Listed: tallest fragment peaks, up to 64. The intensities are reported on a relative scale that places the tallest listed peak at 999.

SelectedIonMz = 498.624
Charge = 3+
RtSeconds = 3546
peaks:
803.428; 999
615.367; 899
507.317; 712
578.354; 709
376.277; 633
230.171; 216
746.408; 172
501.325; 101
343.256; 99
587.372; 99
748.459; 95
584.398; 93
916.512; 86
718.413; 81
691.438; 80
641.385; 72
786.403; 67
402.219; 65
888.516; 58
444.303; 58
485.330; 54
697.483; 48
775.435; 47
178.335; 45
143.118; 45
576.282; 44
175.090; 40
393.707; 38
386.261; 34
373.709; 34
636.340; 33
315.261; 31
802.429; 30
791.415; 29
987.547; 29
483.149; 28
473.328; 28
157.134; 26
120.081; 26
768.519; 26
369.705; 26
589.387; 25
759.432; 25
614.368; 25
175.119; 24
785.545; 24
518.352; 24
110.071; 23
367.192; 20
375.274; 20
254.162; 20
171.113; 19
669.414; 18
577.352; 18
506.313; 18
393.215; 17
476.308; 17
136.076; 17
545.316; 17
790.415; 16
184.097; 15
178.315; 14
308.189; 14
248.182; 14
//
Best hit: [TMT6plex]-ITGNMGLAMK[TMT6plex], high
Modified residues: a TMT 6/10/11-plex tag on the N-terminus and a TMT 6/10/11-plex tag on K10; Intensity explained: 82%; Protein match: Sterol carrier protein 2 (SCP2, P22307); Position in protein: 525-534; Observed mass: 1492.850 Da; Residues whose order the peaks leave open: none
Fragment assignments:
  143.118 int(GL-CO)
  171.113 int(GL)
  230.171 cleaved tag
  254.162 y2^2
  315.261 a1
  343.256 b1
  376.277 y1
  444.303 b2
  473.328 a3
  501.325 b3
  507.317 y2
  578.354 y3
  587.372 a4
  615.367 b4
  691.438 y4
  718.413 a5
  746.408 b5
  748.459 y5
  775.435 a6
  786.403 b6-NH3
  803.428 b6
  888.516 a7
  916.512 b7
  987.547 b8

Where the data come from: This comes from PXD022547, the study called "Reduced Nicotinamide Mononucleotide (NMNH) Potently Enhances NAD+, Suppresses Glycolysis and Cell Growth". Sample species: Homo sapiens. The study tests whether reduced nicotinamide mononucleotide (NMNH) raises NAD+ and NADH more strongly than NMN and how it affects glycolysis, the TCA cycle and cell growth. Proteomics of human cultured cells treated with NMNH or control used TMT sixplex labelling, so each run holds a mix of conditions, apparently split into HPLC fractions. Sample conditions: material: cultured cells. The digesting enzyme was trypsin. The measurements used Orbitrap Fusion Lumos as the mass spectrometer and HCD for fragmentation.